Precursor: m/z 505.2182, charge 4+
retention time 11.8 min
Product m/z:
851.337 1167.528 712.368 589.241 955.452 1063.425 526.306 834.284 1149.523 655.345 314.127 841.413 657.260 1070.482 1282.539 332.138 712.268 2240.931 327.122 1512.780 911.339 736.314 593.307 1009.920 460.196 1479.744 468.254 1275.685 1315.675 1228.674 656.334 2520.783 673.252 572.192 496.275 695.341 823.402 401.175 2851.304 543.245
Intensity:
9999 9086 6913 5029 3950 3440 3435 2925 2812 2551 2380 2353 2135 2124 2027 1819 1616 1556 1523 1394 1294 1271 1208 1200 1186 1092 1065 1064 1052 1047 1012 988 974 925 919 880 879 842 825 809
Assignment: HGHQEFDPDNEGELRHT (prob. 0.99)
Chemical formula: C84H120N28O31 | Monoisotopic mass: 2016.8674 Da | Precursor mass error: -11.7 ppm | Backbone bonds with an ion: 11 of 16 | Protein: Solute carrier family 39 member 10 (Slc39a10, D4A517) | Location: 302-318 | Species: Rattus norvegicus | Stretches of unproven order: H1-H3, L14-T17
Interpreted peaks: b3-H2O = 314.13, internal PDN = 327.12, b3 = 332.14, b4 = 460.20, y4 = 526.31, b5 = 589.24, y5 = 655.35, b12-H2O++ = 673.25, y6-NH3 = 695.34, y6 = 712.37, b6 = 736.31, y7-H2O = 823.40, y7 = 841.41, b7 = 851.34, y8 = 955.45, b9 = 1063.43, y9 = 1070.48, y10-H2O = 1149.52, y10 = 1167.53, y11 = 1282.54

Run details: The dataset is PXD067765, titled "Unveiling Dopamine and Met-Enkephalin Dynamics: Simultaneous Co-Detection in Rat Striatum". Sample species: Rattus norvegicus. Conditions of this sample: material: striatal slice releasate; extract: C18 microbead capture. Protease treatment was omitted before the peptides were measured. Spectra were acquired on timsTOF Pro 2.